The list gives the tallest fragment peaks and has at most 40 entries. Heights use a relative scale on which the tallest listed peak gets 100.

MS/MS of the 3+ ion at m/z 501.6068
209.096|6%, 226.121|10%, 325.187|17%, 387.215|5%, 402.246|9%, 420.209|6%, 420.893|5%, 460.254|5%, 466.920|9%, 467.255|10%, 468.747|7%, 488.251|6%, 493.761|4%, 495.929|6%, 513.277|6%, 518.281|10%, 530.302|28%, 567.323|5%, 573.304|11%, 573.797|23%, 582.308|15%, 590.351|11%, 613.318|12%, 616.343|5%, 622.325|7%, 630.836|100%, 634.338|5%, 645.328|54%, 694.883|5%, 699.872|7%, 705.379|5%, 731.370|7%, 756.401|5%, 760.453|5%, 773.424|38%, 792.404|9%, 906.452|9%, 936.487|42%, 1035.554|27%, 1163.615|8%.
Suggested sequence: NKPQVYKDQNLR (99%)
Formula: C65H107N21O20
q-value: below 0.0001
Stretches of unproven order: N10-R12
Labelled peaks:
mz,ion
325.187,internal-PQV
387.215,y6^2
402.246,y3
420.893,y10^3
468.747,y7^2
488.251,internal-PQVY
495.929,prec-NH3^3
513.277,y4-NH3
518.281,y8^2
530.302,y4
567.323,b5
573.304,y9-H2O^2
573.797,y9-NH3^2
582.308,y9^2
616.343,internal-PQVYK
622.325,y10-NH3^2
630.836,y10^2
645.328,y5
694.883,y11^2
731.370,internal-PQVYKD
756.401,y6-NH3
773.424,y6
936.487,y7
1035.554,y8
1163.615,y9

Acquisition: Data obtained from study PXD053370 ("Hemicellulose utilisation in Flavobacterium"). The biological source of the sample is Flavobacterium sp. F52. The digesting enzyme was trypsin. Instrument of acquisition: Orbitrap Fusion.